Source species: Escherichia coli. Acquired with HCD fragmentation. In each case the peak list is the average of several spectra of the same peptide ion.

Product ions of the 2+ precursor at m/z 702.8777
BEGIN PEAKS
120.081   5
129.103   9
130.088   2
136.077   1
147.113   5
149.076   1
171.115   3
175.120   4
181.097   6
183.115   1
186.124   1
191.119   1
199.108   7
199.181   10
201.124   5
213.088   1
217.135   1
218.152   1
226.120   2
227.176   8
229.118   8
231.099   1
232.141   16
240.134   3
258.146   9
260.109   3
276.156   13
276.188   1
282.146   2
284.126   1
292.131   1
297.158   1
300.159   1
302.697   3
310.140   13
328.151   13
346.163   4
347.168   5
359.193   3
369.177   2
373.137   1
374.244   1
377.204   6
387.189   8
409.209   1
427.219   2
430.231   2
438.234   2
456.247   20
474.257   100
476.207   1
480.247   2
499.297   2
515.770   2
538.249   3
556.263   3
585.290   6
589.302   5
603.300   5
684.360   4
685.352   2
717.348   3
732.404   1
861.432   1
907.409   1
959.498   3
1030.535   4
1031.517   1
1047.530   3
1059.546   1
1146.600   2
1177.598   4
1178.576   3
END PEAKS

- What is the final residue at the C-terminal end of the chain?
  Arginine, written R.

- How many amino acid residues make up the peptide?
  12 residues.

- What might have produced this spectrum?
  LIFAGK[+58.0055]QLEDGR
Probability: 0.99

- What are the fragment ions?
  175.120	y1
232.141	y2
347.168	y3
476.207	y4
589.302	y5
717.348	y6
1031.517	y9
1178.576	y10
227.176	b2
374.244	b3
199.181	a2
120.081	imm F

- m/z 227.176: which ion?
  m/z 227.176 represents b2, namely the first 2 residues (LI), charge 1+.

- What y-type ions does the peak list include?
  y1, y2, y3, y4, y5, y6, y9 and y10.

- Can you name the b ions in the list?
  b2 and b3.